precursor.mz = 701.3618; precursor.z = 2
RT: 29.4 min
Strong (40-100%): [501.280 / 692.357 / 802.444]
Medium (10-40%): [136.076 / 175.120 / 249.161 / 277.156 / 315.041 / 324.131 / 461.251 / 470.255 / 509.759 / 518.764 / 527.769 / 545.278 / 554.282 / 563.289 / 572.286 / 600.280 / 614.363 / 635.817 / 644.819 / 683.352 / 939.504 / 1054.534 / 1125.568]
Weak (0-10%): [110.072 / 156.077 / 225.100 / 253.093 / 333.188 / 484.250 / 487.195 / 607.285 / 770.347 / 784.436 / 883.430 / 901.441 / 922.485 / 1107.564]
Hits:
1) LYAN[Deamidated]HTSLPASAR - near certain, 99%
Modifications: deamidation on N4
Theoretical neutral mass: 1400.7048 Da
Explained intensity: 92%
Taxon: Homo sapiens
Observed mass: 1400.709 Da
Order not shown by the fragments: T6-S7, P9-A10, S11-A12
Identified fragments: {"802.44": "y(8)", "501.28": "y(5)", "692.36": "prec-H2O++", "249.16": "a(2)", "554.28": "y(11)-H2O++", "563.29": "y(11)++", "277.16": "b(2)", "1125.57": "y(11)", "939.50": "y(9)", "518.76": "y(10)-H2O++", "1054.53": "y(10)", "470.26": "y(9)++", "600.28": "b(5)", "527.77": "y(10)++", "136.08": "imm Y", "614.36": "y(6)", "461.25": "y(9)-H2O++", "644.82": "y(12)++", "635.82": "y(12)-H2O++", "572.29": "a(5)", "175.12": "y(1)", "324.13": "AN[Deamidated]H internal", "225.10": "N[Deamidated]H-CO internal", "901.44": "b(8)", "110.07": "imm H", "883.43": "b(8)-H2O", "770.35": "b(7)-H2O", "487.20": "YAN[Deamidated]H internal", "253.09": "N[Deamidated]H internal", "333.19": "y(3)", "484.25": "y(5)-NH3", "922.49": "y(9)-NH3", "1107.56": "y(11)-H2O", "784.44": "y(8)-H2O"}

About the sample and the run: The material is from Homo sapiens. Digestion: trypsin. The peptide ions were fragmented by HCD.